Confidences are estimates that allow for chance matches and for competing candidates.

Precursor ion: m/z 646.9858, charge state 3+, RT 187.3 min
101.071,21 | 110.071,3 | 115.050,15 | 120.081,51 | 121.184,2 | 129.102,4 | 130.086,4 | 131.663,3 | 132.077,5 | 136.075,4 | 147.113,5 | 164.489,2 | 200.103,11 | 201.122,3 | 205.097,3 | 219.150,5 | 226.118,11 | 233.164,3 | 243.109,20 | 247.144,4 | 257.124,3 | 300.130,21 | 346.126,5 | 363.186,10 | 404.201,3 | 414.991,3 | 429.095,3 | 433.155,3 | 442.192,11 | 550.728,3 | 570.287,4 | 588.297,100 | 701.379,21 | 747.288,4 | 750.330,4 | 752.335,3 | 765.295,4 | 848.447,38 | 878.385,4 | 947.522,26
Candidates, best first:
1) (carb)-AQGFTEDSIVFLPQTDK - 85%
PTMs: carbamylation on the N-terminus | Elemental formula: C86H131N21O30 | Precursor mass error: -0.8 ppm | Matched intensity: 86% | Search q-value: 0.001 | Neutral mass: 1937.936 Da | Order not fixed by the main ion series: F4-I9, P13-Q14, T15-D16
Fragment matches:
101.071,21 immonium Q | 110.071,3 n/a | 115.050,15 b(1) | 120.081,51 immonium F | 121.184,2 n/a | 129.102,4 y(1)-H2O | 130.086,4 y(1)-NH3 | 131.663,3 n/a | 132.077,5 n/a | 136.075,4 n/a | 147.113,5 y(1) | 164.489,2 n/a | 200.103,11 n/a | 201.122,3 int. SI | 205.097,3 int. GF | 219.150,5 int. VF-CO | 226.118,11 int. PQ | 233.164,3 n/a | 243.109,20 b(2) | 247.144,4 int. VF | 257.124,3 n/a | 300.130,21 b(3) | 346.126,5 int. TED | 363.186,10 y(3) | 404.201,3 n/a | 414.991,3 n/a | 429.095,3 n/a | 433.155,3 int. TEDS | 442.192,11 int. PQTD | 550.728,3 n/a | 570.287,4 y(5)-H2O | 588.297,100 y(5) | 701.379,21 y(6) | 747.288,4 n/a | 750.330,4 n/a | 752.335,3 n/a | 765.295,4 n/a | 848.447,38 y(7) | 878.385,4 n/a | 947.522,26 y(8)

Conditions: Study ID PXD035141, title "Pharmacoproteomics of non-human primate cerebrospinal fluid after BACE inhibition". Sampled organism(s): Macaca mulatta. Sample conditions: material: cerebrospinal fluid. Enzyme: trypsin. Instrument: Q Exactive (fragmentation by HCD).